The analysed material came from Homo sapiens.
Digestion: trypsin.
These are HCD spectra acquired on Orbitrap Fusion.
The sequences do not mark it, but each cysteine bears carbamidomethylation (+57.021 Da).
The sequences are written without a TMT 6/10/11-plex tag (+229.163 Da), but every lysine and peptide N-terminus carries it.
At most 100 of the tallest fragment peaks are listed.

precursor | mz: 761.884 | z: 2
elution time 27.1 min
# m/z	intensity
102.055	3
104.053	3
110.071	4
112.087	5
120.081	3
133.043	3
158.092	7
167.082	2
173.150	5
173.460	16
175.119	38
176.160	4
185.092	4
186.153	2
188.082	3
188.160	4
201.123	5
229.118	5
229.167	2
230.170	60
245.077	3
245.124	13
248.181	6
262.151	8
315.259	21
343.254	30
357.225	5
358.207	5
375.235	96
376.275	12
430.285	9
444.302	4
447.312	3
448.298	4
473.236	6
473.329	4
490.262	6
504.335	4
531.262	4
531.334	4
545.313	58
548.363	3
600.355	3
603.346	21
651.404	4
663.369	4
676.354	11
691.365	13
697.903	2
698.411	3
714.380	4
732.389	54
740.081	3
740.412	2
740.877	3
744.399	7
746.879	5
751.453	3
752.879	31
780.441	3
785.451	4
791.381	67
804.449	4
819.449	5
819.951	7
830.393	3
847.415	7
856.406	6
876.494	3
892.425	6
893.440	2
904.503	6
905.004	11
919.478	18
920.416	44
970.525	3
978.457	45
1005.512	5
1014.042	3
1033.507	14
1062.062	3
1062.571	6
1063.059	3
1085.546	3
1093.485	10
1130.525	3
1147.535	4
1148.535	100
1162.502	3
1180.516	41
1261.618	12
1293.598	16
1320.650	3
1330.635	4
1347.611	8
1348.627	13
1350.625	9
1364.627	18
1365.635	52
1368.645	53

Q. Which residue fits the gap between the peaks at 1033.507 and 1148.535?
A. Difference 115.028, in line with aspartate (D) (residue mass 115.027).

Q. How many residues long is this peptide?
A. Length: 11 residues.

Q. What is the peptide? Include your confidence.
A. LSDMDELDLSR
Reliability: 0.99

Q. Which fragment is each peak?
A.
E immonium: 102.055
M immonium: 104.053
R-NH3 immonium: 112.087
y1-NH3: 158.092
y1: 175.119
int. LS: 201.123
int. LD: 229.118
whole tag: 230.170
int. DE: 245.077
y2-NH3: 245.124
y2: 262.151
a1: 315.259
b1: 343.254
y3-H2O: 357.225
y3-NH3: 358.207
y3: 375.235
b2: 430.285
y4-NH3: 473.236
y4: 490.262
b3: 545.313
y5: 603.346
b4: 676.354
y6-H2O: 714.380
y6: 732.389
parent-H2O++: 752.879
b5: 791.381
y7-NH3: 830.393
y7: 847.415
a6: 892.425
b6: 920.416
y8: 978.457
a7: 1005.512
b7: 1033.507
y9: 1093.485
b8-H2O: 1130.525
b8: 1148.535
y10-H2O: 1162.502
y10: 1180.516
b9: 1261.618
b10-H2O: 1330.635

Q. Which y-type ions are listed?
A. y1, y2, y3, y4, y5, y6, y7, y8, y9 and y10.